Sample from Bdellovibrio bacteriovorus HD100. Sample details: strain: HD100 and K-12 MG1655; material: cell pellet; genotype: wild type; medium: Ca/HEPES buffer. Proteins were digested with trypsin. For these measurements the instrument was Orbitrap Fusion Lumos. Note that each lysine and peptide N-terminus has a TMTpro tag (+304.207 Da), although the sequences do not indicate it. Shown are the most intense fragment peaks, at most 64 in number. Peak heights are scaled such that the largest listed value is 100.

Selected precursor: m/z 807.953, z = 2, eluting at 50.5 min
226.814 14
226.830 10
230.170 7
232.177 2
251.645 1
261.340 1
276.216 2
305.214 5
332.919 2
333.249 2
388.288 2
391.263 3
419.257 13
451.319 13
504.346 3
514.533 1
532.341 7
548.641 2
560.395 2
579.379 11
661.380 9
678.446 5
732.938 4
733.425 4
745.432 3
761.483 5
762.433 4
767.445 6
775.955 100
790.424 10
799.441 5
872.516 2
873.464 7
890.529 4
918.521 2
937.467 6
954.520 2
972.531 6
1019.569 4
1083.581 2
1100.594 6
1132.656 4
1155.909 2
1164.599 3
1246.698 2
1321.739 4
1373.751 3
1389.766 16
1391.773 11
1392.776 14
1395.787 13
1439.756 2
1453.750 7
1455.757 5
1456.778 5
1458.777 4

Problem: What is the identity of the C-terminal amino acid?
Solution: Lysine (K)

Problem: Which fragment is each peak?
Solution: y1 at 451.319 | y2 at 579.379 | y3 at 678.446 | y5 at 954.520 | y6 at 1083.581 | b1 at 419.257 | b2 at 532.341 | b3 at 661.380 | b4 at 790.424 | b5 at 937.467 | b7 at 1164.599 | y4-CH4SO at 761.483 | y5-CH4SO at 890.529 | y6-CH4SO at 1019.569 | y7-CH4SO at 1132.656 | b5-CH4SO at 873.464 | b6-CH4SO at 972.531 | b7-CH4SO at 1100.594 | a1 at 391.263 | a2 at 504.346 | a4 at 762.433 | precursor-CH4SO^2 at 775.955 | precursor-NH3^2 at 799.441 | intact tag at 305.214

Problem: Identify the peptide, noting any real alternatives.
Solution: NLEEM[Oxidation]VQK
Probability correct: 0.99
Also possible: none found

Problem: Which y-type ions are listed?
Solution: y1, y2, y3, y5 and y6.

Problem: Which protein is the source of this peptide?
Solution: Regulator protein pilR (pilR, Q6MMW0), residues 286 to 293.